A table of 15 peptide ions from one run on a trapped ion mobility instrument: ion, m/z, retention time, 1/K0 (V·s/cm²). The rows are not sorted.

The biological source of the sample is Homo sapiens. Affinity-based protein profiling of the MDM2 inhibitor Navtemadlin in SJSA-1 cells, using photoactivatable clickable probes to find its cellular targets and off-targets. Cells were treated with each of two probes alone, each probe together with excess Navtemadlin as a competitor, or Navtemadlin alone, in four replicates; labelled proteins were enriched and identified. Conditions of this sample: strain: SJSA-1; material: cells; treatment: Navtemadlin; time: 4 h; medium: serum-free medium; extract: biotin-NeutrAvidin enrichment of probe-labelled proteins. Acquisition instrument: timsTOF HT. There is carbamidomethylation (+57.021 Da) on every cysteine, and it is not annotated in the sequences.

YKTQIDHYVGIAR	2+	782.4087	7.9	1.084
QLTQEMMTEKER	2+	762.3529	6.1	1.038
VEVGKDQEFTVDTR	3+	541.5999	7.6	0.864
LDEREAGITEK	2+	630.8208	4.7	0.951
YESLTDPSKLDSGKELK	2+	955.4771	8.0	1.170
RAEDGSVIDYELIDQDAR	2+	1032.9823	12.6	1.215
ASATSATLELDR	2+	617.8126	7.8	0.947
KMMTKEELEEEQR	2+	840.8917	4.8	1.070
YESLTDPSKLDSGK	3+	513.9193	7.5	0.890
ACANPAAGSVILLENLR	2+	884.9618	17.9	1.148
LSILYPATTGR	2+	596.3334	11.9	0.932
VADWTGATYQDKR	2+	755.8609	6.8	1.090
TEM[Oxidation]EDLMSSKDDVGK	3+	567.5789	6.3	0.902
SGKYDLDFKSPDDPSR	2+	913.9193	7.8	1.143
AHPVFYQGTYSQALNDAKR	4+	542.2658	9.2	0.881